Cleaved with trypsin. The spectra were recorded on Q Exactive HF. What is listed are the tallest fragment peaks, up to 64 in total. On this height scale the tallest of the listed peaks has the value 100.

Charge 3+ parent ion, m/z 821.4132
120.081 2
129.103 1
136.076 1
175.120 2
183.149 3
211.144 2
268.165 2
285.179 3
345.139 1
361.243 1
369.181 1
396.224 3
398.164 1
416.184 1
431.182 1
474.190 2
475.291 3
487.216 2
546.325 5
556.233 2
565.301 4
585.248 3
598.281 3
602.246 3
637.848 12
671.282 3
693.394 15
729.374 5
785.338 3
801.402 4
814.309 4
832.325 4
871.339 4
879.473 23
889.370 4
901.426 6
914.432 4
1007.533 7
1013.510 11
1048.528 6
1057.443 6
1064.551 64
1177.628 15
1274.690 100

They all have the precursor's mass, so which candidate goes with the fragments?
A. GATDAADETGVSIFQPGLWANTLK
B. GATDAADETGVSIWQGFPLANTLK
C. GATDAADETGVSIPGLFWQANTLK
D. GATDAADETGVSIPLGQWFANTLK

D
b and y ions matched to peaks: 11 for A, 11 for B, 13 for C and 16 for D.

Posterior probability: 99%
Fragment assignments: 361.243 [y3], 475.291 [y4], 546.325 [y5], 693.394 [y6], 879.473 [y7], 1007.533 [y8], 1064.551 [y9], 1177.628 [y10], 1274.690 [y11], 637.848 [y11²⁺], 345.139 [b4], 416.184 [b5], 487.216 [b6], 602.246 [b7], 832.325 [b9], 889.370 [b10], 129.103 [y1-H2O], 398.164 [b5-H2O], 814.309 [b9-H2O], 871.339 [b10-H2O], 1057.443 [b12-H2O], 183.149 [internal-IP-CO], 211.144 [internal-IP], 268.165 [internal-PLG], 396.224 [internal-PLGQ], 729.374 [internal-PLGQWF], 120.081 [imm. F]